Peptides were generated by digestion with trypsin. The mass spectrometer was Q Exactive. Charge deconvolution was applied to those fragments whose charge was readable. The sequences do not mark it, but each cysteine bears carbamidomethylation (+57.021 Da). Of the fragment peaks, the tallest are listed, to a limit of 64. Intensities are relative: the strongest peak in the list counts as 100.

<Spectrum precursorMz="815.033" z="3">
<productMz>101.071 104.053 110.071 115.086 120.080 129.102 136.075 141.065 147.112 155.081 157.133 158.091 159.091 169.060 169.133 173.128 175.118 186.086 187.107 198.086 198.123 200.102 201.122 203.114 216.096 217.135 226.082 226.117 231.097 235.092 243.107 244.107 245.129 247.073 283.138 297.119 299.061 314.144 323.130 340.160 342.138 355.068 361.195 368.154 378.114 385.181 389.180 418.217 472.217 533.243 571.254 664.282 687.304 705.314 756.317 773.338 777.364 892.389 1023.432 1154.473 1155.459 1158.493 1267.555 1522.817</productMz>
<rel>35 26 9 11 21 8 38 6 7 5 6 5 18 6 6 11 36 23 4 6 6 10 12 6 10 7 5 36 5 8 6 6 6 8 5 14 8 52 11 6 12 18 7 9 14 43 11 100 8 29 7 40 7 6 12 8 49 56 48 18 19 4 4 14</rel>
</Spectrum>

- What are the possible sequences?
  1) ANQAPQYTNTSIMMDLMDGWR, probability 0.99

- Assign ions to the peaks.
  101.071 Imm-Q
104.053 Imm-M
136.075 Imm-Y
158.091 a2
159.091 Imm-W
169.060 b2-NH3
173.128 int. SI-CO
175.118 y1
186.086 b2
198.086 int. TN-H2O
198.123 int. PQ-CO
200.102 int. QA
201.122 int. SI
216.096 int. TN
217.135 int. IM-CO
226.117 int. PQ
243.107 int. NQ
244.107 int. GW
245.129 int. IM
247.073 int. MD
297.119 b3-NH3
314.144 b3
361.195 y2
368.154 b4-NH3
378.114 int. MMD
385.181 b4
389.180 int. PQY
418.217 y3
533.243 y4
664.282 y5
705.314 int. PQYTNT
777.364 y6
892.389 y7
1023.432 y8
1154.473 y9
1267.555 y10

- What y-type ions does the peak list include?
  y1, y2, y3, y4, y5, y6, y7, y8, y9 and y10.